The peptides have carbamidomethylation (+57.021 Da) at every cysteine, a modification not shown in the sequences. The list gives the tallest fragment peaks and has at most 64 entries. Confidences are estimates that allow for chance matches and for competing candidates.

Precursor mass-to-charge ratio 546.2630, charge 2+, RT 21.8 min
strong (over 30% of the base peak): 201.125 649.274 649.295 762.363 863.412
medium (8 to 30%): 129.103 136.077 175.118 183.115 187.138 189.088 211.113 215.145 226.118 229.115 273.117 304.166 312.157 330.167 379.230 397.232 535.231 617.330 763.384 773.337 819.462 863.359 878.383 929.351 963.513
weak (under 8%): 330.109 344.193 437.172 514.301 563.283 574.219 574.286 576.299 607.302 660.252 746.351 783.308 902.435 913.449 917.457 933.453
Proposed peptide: EVTINCAER - firm
Mods: only the fixed ones | Mass error: +3.4 ppm | Explained intensity: 49% | Bonds covered: 6 of 8 | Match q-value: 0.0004
Annotation: y(1)+ = 175.12, a(2)+ = 201.13, b(2)+ = 229.12, y(2)+ = 304.17, b(3)-H2O+ = 312.16, b(3)+ = 330.17, y(4)+ = 535.23, y(5)+ = 649.27, y(6)+ = 762.36, y(7)+ = 863.41

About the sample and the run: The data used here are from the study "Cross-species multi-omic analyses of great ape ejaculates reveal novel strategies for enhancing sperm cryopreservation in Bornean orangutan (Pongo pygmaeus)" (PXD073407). Species listed for the study: Pan troglodytes and Pongo pygmaeus. Experimental condition: material: sperm cells. The enzyme used for digestion was trypsin. Measured on Orbitrap Fusion.